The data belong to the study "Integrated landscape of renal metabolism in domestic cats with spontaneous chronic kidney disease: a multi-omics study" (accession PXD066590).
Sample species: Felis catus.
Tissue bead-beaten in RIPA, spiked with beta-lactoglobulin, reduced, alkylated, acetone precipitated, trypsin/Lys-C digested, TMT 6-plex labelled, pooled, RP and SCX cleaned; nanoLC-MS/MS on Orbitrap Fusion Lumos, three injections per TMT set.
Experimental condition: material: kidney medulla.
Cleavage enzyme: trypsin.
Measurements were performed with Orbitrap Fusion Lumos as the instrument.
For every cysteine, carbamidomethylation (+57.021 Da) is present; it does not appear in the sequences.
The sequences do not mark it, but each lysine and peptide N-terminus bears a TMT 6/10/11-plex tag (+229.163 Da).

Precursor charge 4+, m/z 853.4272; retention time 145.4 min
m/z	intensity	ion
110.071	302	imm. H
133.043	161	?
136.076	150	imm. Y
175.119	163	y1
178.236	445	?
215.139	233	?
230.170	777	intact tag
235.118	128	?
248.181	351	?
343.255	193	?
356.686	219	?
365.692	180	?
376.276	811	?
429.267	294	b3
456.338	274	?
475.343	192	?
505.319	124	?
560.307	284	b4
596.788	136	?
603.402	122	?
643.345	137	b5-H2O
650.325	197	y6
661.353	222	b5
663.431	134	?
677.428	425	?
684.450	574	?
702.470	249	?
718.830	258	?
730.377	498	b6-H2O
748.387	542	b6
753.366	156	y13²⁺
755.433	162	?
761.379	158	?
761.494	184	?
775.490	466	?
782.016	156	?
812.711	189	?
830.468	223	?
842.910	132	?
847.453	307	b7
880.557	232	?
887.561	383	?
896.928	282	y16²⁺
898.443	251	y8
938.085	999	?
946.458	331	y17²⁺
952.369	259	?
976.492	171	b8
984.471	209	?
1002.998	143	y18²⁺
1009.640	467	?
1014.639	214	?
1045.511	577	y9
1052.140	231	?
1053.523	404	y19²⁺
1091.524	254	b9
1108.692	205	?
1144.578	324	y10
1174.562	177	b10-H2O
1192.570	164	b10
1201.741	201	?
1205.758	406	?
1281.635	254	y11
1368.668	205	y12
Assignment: AGAMTSVEDTLTIVTADHSHVFTFGGYTPR
Confidence in the match: firm, 99%
Modified residues: only the fixed ones | Molecular formula: C148[13C]4H233N38[15N]O48S | Monoisotopic mass: 3409.6815 Da | Precursor mass error: -0.5 ppm | Explained intensity: 41% | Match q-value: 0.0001 | Observed mass: 3409.680 Da | Order taken from the database: A1-A3, T15-D17, T23-F24, G25-P29